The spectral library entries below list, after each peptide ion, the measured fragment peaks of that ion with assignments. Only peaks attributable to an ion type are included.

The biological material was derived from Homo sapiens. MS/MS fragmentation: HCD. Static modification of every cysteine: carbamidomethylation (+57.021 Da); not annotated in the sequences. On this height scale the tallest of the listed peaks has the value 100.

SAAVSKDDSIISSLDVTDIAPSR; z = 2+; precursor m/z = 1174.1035
159.077 = 11 b2
175.120 = 4 y1
185.093 = 5 internal PS
216.136 = 18 internal SK
230.115 = 51 b3
258.146 = 5 internal AVS
301.188 = 18 a4
329.184 = 21 b4
342.179 = 5 y3-17
359.205 = 63 y3
416.215 = 11 b5
430.242 = 65 y4
446.190 = 12 internal SKDD
543.327 = 67 y5
641.325 = 5 b7-18
658.354 = 17 y6
659.340 = 24 b7
745.368 = 10 b15^2
759.403 = 42 y7
774.368 = 28 b8
858.471 = 50 y8
861.400 = 14 b9
956.470 = 16 b10-18
966.507 = 15 y18^2
973.504 = 36 y9
1010.026 = 24 y19^2
1010.524 = 35 y19^2 M+1
1059.551 = 18 y20^2
1069.563 = 5 b11-18
1086.580 = 25 y10
1087.568 = 43 b11
1095.080 = 5 y21^2
1156.599 = 15 b12-18
1165.110 = 30 parent-18^2
1260.651 = 100 y12
1356.707 = 4 b14-18
1373.734 = 71 y13
1486.821 = 21 y14
1489.745 = 22 b15
1573.851 = 32 y15
1588.819 = 10 b16
1688.880 = 22 y16
1803.909 = 37 y17
1804.911 = 53 y17 M+1
1917.962 = 11 b19
1918.953 = 14 b19 M+1
1989.022 = 11 b20
Chance of being right: 99%

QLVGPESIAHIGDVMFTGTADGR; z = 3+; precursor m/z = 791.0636
101.071 = 9 a1
104.053 = 10 imm M
110.072 = 18 imm H
120.081 = 21 imm F
214.155 = 90 a2
224.140 = 31 b2-18
225.123 = 11 b2-17
227.103 = 13 internal PE
232.141 = 71 y2
242.150 = 58 b2
284.124 = 11 internal GPE
323.207 = 12 b3-18
324.191 = 20 b3-17
341.219 = 34 b3
380.229 = 8 b4-18
398.241 = 5 b4
418.205 = 14 y4
507.773 = 40 b10-18^2
519.253 = 10 y5
564.309 = 8 b11-18^2
576.274 = 56 y6
592.827 = 7 b12-18^2
607.313 = 11 b6-17
650.338 = 30 b13-18^2
677.323 = 58 y7
699.872 = 22 b14-18^2
738.853 = 19 y14^2
774.366 = 8 y15^2
785.060 = 48 parent-18^3
824.392 = 66 y8
874.425 = 20 y17^2
955.429 = 26 y9
987.474 = 35 y19^2
1006.977 = 10 y20-18^2
1015.986 = 100 y20^2
1054.507 = 19 y10
1065.522 = 80 y21^2
1226.549 = 56 y12
1339.635 = 19 y13
1399.719 = 8 b14-17
1547.724 = 9 y15
Chance of being right: 99%